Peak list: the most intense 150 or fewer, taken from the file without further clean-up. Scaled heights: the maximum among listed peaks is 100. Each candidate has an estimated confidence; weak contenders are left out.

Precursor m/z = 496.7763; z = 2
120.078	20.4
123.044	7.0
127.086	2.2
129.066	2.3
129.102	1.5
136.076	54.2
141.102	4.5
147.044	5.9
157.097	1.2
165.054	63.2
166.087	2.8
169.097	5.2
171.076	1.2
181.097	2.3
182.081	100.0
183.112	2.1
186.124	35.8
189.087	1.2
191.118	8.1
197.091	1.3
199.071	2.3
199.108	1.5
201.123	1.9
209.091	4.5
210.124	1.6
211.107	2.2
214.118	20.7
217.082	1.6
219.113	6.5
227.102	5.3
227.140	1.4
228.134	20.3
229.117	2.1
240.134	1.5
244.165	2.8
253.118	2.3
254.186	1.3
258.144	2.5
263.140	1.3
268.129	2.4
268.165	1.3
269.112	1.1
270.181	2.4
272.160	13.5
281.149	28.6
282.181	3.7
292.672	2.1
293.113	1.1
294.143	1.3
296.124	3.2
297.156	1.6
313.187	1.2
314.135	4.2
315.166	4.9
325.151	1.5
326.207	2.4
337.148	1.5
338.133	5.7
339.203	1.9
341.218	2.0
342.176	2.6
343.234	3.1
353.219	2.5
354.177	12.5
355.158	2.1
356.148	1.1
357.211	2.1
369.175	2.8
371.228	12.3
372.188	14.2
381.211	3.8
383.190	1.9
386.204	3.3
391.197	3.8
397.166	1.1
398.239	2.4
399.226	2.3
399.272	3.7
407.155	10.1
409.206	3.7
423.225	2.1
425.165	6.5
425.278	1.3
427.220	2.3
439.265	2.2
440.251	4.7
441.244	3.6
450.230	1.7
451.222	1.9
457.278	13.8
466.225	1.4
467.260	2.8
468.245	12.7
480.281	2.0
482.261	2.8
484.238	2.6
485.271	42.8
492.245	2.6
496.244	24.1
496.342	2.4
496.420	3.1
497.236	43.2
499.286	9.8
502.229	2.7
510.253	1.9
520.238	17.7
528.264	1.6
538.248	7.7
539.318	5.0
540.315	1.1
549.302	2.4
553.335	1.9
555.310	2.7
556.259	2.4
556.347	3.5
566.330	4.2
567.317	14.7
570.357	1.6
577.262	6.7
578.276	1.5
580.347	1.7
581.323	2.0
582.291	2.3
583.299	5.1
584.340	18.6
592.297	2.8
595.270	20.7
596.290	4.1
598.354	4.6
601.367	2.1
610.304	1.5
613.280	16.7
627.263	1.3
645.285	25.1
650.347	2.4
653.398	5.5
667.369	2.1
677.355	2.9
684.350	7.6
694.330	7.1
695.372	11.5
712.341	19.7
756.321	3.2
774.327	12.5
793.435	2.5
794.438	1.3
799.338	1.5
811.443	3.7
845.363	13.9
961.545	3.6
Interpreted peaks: y1 182.081 | y2 281.149 | y3 409.206 | b2 214.118 | b3 315.166 | b4 372.188 | b5 485.271 | b6 584.340 | y2-18 263.140 | y3-18 391.197 | b2-17 197.091 | b3-18 297.156 | b4-18 354.177 | b4-17 355.158 | b5-18 467.260 | b5-17 468.245 | b6-18 566.330 | b6-17 567.317 | b7-17 695.372 | a2 186.124 | a5 457.278 | a6 556.347 | int. VT-18 183.112 | int. VT 201.123 | int. VQ 228.134 | int. VTG-18 240.134 | int. VTG 258.144 | int. GIV 270.181 | int. TGI 272.160 | int. IVQ 341.218 | int. VTGI 371.228 | int. GIVQ 398.239 | imm. Y 136.076
Candidates, best first: {"NVTGIVQVY": "almost certain, 99%"}
PTMs: none
Calculated monoisotopic mass: 991.5338 Da
Precursor error: +4.2 ppm
Share of listed intensity explained: 44%
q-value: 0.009
Species: Homo sapiens
Residues whose order the peaks leave open: N1-V2

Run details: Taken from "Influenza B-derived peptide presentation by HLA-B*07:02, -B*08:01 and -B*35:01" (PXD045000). Origin (species): Homo sapiens. Recorded for this sample: strain: C1R.B*35:01; material: B-lymphoblastoid cells; genotype: transfected with HLA-B*35:01; treatment: uninfected; extract: HLA class I peptides immunopurified with W6/32 antibody; fraction: pool 8. The samples were not digested with a protease. Which instrument? Q Exactive.